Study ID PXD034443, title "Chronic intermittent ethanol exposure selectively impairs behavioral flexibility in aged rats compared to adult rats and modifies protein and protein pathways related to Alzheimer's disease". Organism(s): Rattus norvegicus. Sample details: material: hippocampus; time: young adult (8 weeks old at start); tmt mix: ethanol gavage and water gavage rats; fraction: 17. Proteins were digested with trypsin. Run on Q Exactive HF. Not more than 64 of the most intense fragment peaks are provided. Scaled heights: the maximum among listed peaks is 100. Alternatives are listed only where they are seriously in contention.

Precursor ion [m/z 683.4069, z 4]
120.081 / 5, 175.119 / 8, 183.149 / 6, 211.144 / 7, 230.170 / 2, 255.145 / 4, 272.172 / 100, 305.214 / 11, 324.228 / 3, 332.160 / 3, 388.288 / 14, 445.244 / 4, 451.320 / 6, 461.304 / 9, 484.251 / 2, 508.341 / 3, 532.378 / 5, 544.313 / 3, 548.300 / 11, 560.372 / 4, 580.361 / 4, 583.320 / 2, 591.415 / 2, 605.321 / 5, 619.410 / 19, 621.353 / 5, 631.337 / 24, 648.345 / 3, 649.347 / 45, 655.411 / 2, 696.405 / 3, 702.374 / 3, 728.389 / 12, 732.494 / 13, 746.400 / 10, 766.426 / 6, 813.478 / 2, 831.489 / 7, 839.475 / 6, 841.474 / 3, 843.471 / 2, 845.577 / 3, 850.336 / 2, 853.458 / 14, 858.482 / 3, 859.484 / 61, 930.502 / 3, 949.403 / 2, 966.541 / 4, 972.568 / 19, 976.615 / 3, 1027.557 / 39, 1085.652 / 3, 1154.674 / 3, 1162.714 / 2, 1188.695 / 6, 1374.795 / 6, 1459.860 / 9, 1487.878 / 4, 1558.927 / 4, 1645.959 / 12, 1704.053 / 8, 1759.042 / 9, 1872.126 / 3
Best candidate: [TMTpro]-DQTPLILSVK[TMTpro]PSFLVPDPR
How sure: 99%
Other candidates: -
PTMs: a TMTpro tag on the N-terminus and a TMTpro tag on K10
Elemental formula: C114[13C]14H210N26[15N]4O34
Calculated mass: 2729.5977 Da
Precursor mass error: +0.3 ppm
Intensity explained: 80%
Cleavages seen: 16 of 18
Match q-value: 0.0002
Order taken from the database: D1-Q2, P16-D17
Identified fragments: y1+ 175.119; y2+ 272.172; y4+ 484.251; y5+ 583.320; y6+ 696.405; y7+ 843.471; y8+ 930.502; y9+ 1027.557; y10+ 1459.860; y11+ 1558.927; y12+ 1645.959; y13+ 1759.042; y14+ 1872.126; b2+ 548.300; b3+ 649.347; b4+ 746.400; b5+ 859.484; b6+ 972.568; b7+ 1085.652; b10+ 1704.053; y2-NH3+ 255.145; b3-H2O+ 631.337; b4-H2O+ 728.389; b5-H2O+ 841.474; b8-H2O+ 1154.674; a3+ 621.353; a5+ 831.489; internal PL-CO 183.149; internal PL 211.144; internal PLI 324.228; internal PSF 332.160; internal PSFL 445.244; internal VK[TMTpro] 532.378; internal PSFLV 544.313; internal SVK[TMTpro] 619.410; internal LSVK[TMTpro] 732.494; imm. F 120.081; tag ion 305.214